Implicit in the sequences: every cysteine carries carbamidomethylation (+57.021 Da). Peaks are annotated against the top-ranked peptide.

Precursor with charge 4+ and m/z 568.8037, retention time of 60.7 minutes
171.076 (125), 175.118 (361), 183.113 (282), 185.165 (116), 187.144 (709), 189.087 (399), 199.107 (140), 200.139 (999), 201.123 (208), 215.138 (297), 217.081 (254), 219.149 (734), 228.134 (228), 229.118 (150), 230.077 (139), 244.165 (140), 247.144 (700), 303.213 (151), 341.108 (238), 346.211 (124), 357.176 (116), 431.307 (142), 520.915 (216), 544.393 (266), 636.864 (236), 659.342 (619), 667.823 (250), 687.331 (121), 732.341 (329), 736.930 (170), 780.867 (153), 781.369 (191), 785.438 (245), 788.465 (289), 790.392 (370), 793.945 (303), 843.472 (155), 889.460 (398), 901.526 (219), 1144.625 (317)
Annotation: {"175.118": "y1 +R", "303.213": "y2 +K", "431.307": "y3 +K", "544.393": "y4 +L", "788.465": "y6 +ED", "1144.625": "y9 +DQL", "636.864": "y10++ +K", "736.930": "y12++ +SL", "793.945": "y13++ +N", "843.472": "y14++ +V", "228.134": "b2 +NL", "357.176": "b3 +E", "785.438": "y13-NH3++", "200.139": "a2"}
Call: NLENDVNSLKDQLEDLKKR via the M+1 peak, 0.90
Molecular formula: C95H163N29O35 | Monoisotopic mass: 2270.1866 Da | Protein match: Rho-associated protein kinase 2 (ROCK2, O75116) | Residues: 528-546 | Species: Homo sapiens | Residues the ladder does not order: N1-L2, N4-D5, S8-L9, D11-L13, E14-D15

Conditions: Sample origin: Homo sapiens. Proteomic study of a single rheumatoid arthritis patient with inadequate response to DMARDs, sampled before and after 4 months of IL6 receptor inhibition with tocilizumab. Five leukocyte populations (CD14, CD4, CD8, CD19, CD56) were isolated by positive enrichment and profiled, with three replicate runs per population and time point. Sample conditions: clinical group: rheumatoid arthritis; material: CD4+ T cells; method: LC-MS/MS Q Exactive. Cleavage enzyme: trypsin. Ion dissociation was performed by HCD.